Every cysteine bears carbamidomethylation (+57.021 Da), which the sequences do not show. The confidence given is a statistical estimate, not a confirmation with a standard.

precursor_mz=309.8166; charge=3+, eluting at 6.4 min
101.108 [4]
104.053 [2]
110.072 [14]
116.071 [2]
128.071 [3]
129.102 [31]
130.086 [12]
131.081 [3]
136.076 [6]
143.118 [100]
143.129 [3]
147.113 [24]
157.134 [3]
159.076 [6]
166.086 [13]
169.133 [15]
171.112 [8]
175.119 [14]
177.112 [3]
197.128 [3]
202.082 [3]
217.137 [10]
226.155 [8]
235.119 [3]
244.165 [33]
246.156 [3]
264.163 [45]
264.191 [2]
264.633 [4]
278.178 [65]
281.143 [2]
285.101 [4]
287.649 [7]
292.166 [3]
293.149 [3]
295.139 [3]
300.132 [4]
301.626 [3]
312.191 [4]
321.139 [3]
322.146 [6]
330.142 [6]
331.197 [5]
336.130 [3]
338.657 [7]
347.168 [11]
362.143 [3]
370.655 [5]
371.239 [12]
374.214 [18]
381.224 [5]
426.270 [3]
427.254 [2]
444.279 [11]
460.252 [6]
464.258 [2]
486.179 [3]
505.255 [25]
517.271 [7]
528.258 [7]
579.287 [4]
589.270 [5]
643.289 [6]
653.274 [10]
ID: GINDM(+15.99)HPK 99%
Calculated monoisotopic mass: 926.4280 Da | Error: -0.0 ppm | Share of listed intensity explained: 42% | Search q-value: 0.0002 | Protein match: Ribosomal protein L30 ferredoxin-like fold domain-containing protein (AXG93_4492s1460, A0A176W789) | Organism: Marchantia polymorpha | Neutral mass: 926.428 Da | Residues the ladder does not order: G1-I2
Annotation: 101.11: imm K | 104.05: imm M | 110.07: imm H | 129.10: y1-H2O | 130.09: y1-NH3 | 143.12: a2 | 147.11: y1 | 171.11: b2 | 226.16: y2-H2O | 244.17: y2 | 264.63: y4++ | 322.15: y5++ | 370.66: y6-NH3++ | 381.22: y3 | 464.26: y4-CH4SO | 528.26: y4 | 579.29: y5-CH4SO | 643.29: y5

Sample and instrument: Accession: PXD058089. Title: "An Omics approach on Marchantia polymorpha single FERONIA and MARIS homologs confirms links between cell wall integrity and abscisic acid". The sample was sourced from Marchantia polymorpha. Sample details: run type: fraction series; material: thallus with rhizoids; pooled conditions: Tak-1, Tak-2, Mpfer-1, Mpmri-1; extract: strong cation exchange fractionation; fraction: SCX fraction 6. Digestion enzyme: trypsin. Spectra were acquired by HCD fragmentation; the instrument was Q Exactive Plus.